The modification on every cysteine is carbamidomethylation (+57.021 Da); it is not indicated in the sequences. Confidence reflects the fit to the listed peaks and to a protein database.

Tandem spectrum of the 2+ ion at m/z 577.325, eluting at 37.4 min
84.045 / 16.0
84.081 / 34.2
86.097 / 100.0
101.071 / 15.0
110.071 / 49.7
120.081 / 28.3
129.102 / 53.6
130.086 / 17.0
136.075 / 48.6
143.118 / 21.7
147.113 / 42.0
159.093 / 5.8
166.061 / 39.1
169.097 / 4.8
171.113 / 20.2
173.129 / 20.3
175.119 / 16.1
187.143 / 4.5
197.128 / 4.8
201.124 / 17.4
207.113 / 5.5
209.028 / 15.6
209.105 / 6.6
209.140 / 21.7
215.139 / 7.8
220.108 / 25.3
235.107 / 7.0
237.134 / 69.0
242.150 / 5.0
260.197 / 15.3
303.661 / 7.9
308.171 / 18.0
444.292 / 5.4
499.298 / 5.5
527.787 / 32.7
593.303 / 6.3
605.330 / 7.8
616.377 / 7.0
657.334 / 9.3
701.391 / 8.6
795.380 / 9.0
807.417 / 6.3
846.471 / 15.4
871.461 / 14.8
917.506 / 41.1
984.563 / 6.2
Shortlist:
- VHALQMDVLK (confidence 99%)
Formula: C51H88N14O14S | Calculated monoisotopic mass: 1152.6325 Da | Share of listed intensity explained: 61% | Residues whose order the peaks leave open: L4-Q5, M6-D7
Matched peaks:
147.113	y(1) +K
260.197	y(2) +L
605.330	y(5) +MDV
846.471	y(7) +LQ
917.506	y(8) +A
527.787	y(9)++ +H
237.134	b(2) +VH
308.171	b(3) +A
795.380	b(7)
129.102	y(1)-H2O
130.086	y(1)-NH3
209.140	a(2)
209.105	HA internal
242.150	LQ internal
84.045	imm. Q-NH3
84.081	imm. K-NH3
86.097	imm. L/I
101.071	imm. Q
110.071	imm. H

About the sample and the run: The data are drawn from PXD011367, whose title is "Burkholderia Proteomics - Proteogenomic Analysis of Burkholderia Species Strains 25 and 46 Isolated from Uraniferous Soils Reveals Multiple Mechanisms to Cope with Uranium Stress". The specimen is from Burkholderia sp. H5.7(2011). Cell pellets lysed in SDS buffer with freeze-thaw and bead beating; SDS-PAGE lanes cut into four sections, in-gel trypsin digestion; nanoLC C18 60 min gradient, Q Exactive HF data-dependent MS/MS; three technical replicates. Experimental condition: strain: SRS-46; genome: SAMN08567954; material: cells; treatment: uranyl nitrate; dose: 1000 µM uranium; time: 1 day; medium: 4 M medium with 0.04% yeast extract. Enzyme used for proteolysis: trypsin.